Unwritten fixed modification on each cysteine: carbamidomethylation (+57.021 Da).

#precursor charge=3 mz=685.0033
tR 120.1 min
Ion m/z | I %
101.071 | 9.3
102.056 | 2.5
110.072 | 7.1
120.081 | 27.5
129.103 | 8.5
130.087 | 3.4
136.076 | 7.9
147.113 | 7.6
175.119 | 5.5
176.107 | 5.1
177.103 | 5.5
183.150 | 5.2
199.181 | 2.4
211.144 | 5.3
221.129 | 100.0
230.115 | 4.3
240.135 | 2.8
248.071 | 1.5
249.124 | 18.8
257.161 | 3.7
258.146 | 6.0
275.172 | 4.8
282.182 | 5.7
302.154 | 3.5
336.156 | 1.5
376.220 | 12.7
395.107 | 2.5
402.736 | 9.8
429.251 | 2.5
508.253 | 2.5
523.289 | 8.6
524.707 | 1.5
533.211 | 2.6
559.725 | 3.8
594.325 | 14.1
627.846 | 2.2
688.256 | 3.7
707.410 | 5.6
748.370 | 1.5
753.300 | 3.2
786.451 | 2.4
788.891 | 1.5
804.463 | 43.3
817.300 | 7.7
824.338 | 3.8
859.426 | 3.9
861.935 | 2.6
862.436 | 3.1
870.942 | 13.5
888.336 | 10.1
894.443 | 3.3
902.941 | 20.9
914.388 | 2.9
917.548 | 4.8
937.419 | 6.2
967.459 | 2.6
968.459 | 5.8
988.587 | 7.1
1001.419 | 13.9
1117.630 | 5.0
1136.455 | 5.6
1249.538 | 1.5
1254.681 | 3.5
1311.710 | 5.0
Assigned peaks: {"147.11": "y1", "275.17": "y2", "376.22": "y3", "523.29": "y4", "594.33": "y5", "707.41": "y6", "804.46": "y7", "402.74": "y7(2+)", "917.55": "y8", "988.59": "y9", "1117.63": "y10", "1254.68": "y11", "627.85": "y11(2+)", "1311.71": "y12", "859.43": "y15(2+)", "902.94": "y16(2+)", "249.12": "b2", "336.16": "b3", "533.21": "b9(2+)", "1136.46": "b10", "1249.54": "b11", "129.10": "y1-H2O", "130.09": "y1-NH3", "257.16": "y2-H2O", "258.15": "y2-NH3", "786.45": "y7-H2O", "870.94": "y16-CH4SO(2+)", "1001.42": "b9-CH4SO", "559.73": "b10-H2O(2+)", "221.13": "a2", "183.15": "internal LP-CO", "211.14": "internal LP", "230.12": "internal TQ", "248.07": "internal SC", "282.18": "internal ALP", "395.11": "internal SCM[+15.9949]", "429.25": "internal PLAF", "101.07": "imm Q", "102.06": "imm E", "110.07": "imm H", "120.08": "imm F"}
Assignment: TFSCM[+15.9949]VGHEALPLAFTQK [99%]
Modified residues: oxidation on M5
Theoretical neutral mass: 2051.9809 Da
Precursor mass error: +3.5 ppm

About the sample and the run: The sample under study is from Homo sapiens. Sample conditions: material: stimulated saliva; extract: LysC and trypsin digest; method: nano-LC C18 reversed phase, Q Exactive HF, top12 DDA HCD. The data were collected using HCD fragmentation.